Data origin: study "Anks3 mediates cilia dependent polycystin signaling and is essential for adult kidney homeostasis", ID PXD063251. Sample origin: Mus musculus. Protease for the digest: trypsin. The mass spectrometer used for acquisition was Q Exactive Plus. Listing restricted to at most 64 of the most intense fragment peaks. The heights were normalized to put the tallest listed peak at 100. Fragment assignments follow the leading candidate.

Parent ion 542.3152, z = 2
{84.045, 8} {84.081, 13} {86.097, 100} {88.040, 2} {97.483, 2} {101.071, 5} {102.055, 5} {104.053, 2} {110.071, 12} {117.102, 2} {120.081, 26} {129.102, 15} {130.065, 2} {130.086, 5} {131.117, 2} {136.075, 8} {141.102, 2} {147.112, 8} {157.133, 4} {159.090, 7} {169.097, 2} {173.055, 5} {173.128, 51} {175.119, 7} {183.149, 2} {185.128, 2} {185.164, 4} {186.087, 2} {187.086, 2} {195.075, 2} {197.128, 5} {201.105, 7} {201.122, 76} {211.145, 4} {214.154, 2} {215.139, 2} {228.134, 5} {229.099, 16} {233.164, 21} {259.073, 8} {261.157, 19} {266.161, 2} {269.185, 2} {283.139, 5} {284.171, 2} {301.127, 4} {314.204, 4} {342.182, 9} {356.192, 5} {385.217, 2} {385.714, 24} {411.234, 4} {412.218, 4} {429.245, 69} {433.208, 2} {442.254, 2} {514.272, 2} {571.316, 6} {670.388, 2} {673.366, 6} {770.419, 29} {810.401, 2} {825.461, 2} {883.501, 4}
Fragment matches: 147.11 [y1], 261.16 [y2], 429.25 [y4], 673.37 [y6], 770.42 [y7], 385.71 [y7++], 883.50 [y8], 442.25 [y8++], 201.12 [b2], 314.20 [b3], 129.10 [y1-H2O], 130.09 [y1-NH3], 411.23 [y4-H2O], 412.22 [y4-NH3], 173.13 [a2], 141.10 [int PA-CO], 169.10 [int PA], 183.15 [int IP-CO], 186.09 [int AN], 201.11 [int PM-CO], 211.15 [int IP], 229.10 [int PM], 283.14 [int PAN], 342.18 [int IPM], 84.08 [K-NH3 immonium], 86.10 [L/I immonium], 104.05 [M immonium]
Ranked matches:
- TVIPMIPANK - 0.99
Bonds covered: 6 of 9
Protein match: Zinc finger and SCAN domain-containing protein 21 (Zscan21, Q07231)
Protein positions: 304-313
Taxon: Mus musculus
Neutral mass: 1082.616 Da
Likely interfering peptide: VQQLEEDIVSVTHK/3 at m/z 542.29, with 228.13 [b2], 284.17 [y2], 356.19 [b3], 385.22 [y3], 571.32 [y5], 670.39 [y6]